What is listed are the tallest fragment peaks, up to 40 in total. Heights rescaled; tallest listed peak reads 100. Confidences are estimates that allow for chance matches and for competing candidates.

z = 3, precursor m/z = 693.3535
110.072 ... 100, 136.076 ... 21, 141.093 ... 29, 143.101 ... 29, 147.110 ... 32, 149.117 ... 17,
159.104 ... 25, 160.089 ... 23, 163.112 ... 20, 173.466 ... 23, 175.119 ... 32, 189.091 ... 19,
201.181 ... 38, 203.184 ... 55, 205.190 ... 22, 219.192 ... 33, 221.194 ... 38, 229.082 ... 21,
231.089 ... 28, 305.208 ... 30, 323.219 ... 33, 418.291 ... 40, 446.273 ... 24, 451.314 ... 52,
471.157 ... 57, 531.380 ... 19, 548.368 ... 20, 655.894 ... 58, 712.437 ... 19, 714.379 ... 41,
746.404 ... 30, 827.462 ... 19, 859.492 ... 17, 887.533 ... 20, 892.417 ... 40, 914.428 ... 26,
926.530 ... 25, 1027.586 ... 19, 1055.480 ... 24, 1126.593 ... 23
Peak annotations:
* 175.12 = y1 +R
* 714.38 = y6
* 827.46 = y7 +L
* 926.53 = y8 +V
* 1027.59 = y9 +T
* 914.43 = b5
* 110.07 = immonium H
* 136.08 = immonium Y
Interpretation: (+304.21)-C(+57.02)AYTNHTVLPEALER
Estimated probability: 0.80

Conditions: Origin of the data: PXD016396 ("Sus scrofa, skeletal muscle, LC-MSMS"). This sample is of Sus scrofa domesticus origin. Sample conditions: run type: fraction series; strain: Duroc x Landrace x Large White crossbred; material: longissimus dorsi skeletal muscle; multiplexed diets: control (1.31% lysine), lysine deficiency (0.83% lysine), lysine rescue, pooled reference; fraction: 14. The digest was prepared with trypsin. Acquisition: HCD on Orbitrap Fusion.